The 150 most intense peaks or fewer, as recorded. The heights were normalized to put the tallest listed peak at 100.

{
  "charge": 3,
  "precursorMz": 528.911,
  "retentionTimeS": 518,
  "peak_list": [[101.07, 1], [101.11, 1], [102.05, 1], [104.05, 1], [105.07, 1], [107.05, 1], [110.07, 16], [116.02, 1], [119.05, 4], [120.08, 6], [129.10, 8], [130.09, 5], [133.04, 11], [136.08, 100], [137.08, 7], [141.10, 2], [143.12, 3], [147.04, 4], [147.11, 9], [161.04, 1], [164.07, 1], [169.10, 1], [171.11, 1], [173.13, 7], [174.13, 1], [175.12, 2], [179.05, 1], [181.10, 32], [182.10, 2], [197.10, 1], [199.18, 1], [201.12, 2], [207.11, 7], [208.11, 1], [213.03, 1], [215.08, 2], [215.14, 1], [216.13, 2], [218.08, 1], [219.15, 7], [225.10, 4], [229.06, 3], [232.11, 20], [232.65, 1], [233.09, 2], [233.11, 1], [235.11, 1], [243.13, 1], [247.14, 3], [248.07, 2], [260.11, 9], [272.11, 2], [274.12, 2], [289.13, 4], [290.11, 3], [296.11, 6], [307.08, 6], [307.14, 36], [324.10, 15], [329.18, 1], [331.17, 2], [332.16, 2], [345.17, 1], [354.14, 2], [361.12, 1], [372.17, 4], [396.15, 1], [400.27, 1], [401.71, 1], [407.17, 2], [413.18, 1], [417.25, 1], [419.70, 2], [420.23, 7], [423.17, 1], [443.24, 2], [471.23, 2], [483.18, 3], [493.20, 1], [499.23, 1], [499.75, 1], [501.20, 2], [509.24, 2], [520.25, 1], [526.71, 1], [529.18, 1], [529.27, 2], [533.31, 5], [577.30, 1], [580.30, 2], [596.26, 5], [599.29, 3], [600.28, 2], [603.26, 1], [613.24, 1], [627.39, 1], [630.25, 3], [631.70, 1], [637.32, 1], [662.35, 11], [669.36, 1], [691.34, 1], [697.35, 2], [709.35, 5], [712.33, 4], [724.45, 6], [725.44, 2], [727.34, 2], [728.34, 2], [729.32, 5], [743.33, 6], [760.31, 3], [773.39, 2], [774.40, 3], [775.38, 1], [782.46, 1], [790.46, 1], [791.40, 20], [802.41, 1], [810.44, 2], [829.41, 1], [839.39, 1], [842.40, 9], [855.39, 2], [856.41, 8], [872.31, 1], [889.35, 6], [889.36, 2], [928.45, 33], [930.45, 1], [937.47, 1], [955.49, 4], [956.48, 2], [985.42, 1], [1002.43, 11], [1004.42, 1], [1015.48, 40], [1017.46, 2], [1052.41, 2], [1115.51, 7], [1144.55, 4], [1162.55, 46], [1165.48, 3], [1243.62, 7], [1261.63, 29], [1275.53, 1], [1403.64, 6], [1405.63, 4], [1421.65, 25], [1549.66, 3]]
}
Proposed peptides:
1. YC(cam)VFSHEELIC(cam)K (near certain, 99%)
Formula: C70H105N17O21S2 | Theoretical neutral mass: 1583.7112 Da | Intensity explained: 67% | Residues the ladder does not order: none
Fragment assignments: 101.11: K immonium, 102.05: E immonium, 110.07: H immonium, 120.08: F immonium, 129.10: y1-H2O, 130.09: y1-NH3, 133.04: C(cam) immonium, 136.08: Y immonium, 137.08: Y immonium 13C, 147.11: y1, 197.10: int SH-CO, 207.11: int FS-CO, 208.11: int FS-CO 13C, 215.14: int EL-CO, 219.15: int VF-CO, 225.10: int SH, 232.11: int C(cam)V-CO, 233.11: int C(cam)V-CO 13C, 235.11: int FS, 243.13: int EL, 247.14: int VF, 260.11: int C(cam)V, 274.12: int IC(cam), 289.13: y2-H2O, 290.11: y2-NH3, 296.11: a2, 307.14: y2, 324.10: b2, 396.15: int HEE, 407.17: int C(cam)VF, 420.23: y3, 423.17: b3, 471.23: int VFSH, 509.24: int HEEL, 526.71: b8 2+, 533.31: y4, 662.35: y5, 791.40: y6, 928.45: y7, 1015.48: y8, 1052.41: b8, 1144.55: y9-H2O, 1162.55: y9, 1243.62: y10-H2O, 1261.63: y10, 1403.64: y11-H2O, 1421.65: y11

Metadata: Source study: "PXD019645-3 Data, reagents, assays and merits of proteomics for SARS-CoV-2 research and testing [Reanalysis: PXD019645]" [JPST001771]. Enzyme used for proteolysis: trypsin. Acquisition instrument: Orbitrap Fusion Lumos.